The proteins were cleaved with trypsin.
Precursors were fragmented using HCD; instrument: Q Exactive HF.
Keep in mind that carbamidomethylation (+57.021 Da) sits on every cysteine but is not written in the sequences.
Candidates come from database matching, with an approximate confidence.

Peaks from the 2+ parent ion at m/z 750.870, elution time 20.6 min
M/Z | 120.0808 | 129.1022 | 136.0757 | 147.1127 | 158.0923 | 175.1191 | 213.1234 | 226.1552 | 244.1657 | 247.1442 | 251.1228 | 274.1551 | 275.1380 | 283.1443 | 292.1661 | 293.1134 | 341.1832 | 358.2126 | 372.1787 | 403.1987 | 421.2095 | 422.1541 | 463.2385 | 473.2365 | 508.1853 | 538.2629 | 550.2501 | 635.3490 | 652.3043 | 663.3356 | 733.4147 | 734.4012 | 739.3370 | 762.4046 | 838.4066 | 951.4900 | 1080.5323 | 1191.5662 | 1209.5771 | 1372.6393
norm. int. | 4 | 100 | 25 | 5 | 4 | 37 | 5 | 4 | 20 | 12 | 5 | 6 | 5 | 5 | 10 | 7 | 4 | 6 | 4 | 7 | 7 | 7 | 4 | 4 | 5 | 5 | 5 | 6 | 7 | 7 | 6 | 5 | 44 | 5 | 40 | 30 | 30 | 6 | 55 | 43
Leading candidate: KYEELVSNAYER 0.99
PTMs: none; Molecular formula: C66H101N17O23; Monoisotopic mass: 1499.7256 Da; Matched intensity: 67%; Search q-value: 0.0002; Order taken from the database: A9-E11
Marked peaks:
1209.58 → y10+
739.34 → y6+
1372.64 → y11+
838.41 → y7+
175.12 → y1+
1080.53 → y9+
951.49 → y8+
136.08 → imm Y
292.17 → b2+
421.21 → b3+
403.20 → b3-H2O+
663.34 → b5+
652.30 → y5+
422.15 → int. YEE
293.11 → int. YE
274.16 → b2-H2O+
1191.57 → y10-H2O+
275.14 → b2-NH3+
762.40 → b6+
538.26 → y4+
550.25 → b4+
372.18 → int. EEL
473.24 → b8-H2O++
158.09 → y1-NH3+